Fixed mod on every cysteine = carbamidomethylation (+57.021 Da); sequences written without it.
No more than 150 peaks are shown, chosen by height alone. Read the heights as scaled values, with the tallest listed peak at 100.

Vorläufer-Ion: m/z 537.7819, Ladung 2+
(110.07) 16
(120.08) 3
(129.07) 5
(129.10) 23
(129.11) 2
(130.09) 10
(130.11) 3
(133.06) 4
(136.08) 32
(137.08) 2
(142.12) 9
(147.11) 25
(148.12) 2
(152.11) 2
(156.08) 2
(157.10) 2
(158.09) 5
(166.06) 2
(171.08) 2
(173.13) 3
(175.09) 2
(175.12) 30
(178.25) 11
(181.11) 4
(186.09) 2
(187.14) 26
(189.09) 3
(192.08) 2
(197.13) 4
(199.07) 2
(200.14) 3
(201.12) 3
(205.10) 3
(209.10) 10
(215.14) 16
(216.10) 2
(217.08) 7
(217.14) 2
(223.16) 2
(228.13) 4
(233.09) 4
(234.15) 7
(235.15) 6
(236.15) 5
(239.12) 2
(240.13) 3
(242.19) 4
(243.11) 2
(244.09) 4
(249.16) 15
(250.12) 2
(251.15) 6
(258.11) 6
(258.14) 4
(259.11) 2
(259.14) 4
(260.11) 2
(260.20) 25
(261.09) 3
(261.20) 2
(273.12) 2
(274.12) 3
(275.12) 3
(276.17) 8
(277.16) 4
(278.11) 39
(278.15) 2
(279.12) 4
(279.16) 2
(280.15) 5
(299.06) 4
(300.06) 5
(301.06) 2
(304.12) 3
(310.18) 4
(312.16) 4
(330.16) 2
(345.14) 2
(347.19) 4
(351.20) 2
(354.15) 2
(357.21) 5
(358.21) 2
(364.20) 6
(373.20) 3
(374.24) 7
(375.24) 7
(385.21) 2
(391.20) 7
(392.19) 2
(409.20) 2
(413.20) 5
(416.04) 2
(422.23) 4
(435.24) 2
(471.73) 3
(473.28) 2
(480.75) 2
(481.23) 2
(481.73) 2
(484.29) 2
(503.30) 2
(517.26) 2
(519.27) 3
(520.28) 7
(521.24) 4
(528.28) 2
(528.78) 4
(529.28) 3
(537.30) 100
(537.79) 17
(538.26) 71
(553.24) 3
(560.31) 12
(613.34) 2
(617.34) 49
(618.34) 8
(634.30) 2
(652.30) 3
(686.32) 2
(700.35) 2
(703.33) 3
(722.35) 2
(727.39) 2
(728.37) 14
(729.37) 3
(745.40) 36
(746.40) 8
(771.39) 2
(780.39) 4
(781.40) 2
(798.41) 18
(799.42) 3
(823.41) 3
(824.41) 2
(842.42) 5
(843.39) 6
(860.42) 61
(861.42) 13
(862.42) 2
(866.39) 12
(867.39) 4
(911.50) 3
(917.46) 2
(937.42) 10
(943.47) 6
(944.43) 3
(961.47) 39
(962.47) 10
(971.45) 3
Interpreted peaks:
y1: 175.12
y2: 276.17
y3: 375.24
y4: 503.30
y5: 560.31
y6: 617.34
y7: 745.40
y7^2: 373.20
y8: 860.42
y9: 961.47
b2: 215.14
b3: 330.16
y1-17: 158.09
y2-17: 259.14
y7-18: 727.39
y7-17: 728.37
y7-18^2: 364.20
y8-17: 843.39
y9-18: 943.47
b2-18: 197.13
b3-18: 312.16
a2: 187.14
precursor-18^2: 528.78
int(VT-28): 173.13
int(QG): 186.09
int(TD-28): 189.09
int(TD-18): 199.07
int(QV-28): 200.14
int(VT): 201.12
int(DQ-28): 216.10
int(TD): 217.08
int(QV): 228.13
int(QGG): 243.11
int(DQ): 244.09
int(TDQ): 345.14
immonium R: 129.11
y6 M+1: 618.34
y7-17 M+1: 729.37
y7 M+1: 746.40
y8 M+1: 861.42
y8 M+2: 862.42
y9 M+1: 962.47
Candidate sequences:
1. ITDQGGQVTR: 0.99
Chemical formula: C43H75N15O17 | Calculated mass: 1073.5465 Da | Mass error: +2.5 ppm | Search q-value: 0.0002 | Source protein: Small ribosomal subunit protein bS6 (rpsF, Q2RM72) | Cleavage: one end was not made by the enzyme | Order not fixed by the main ion series: none

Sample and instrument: Source organism: Moorella thermoacetica ATCC 39073. Sample details: strain: ATCC 39073. Proteins were subjected to digestion with trypsin. Data were collected with HCD fragmentation on Orbitrap Fusion Lumos.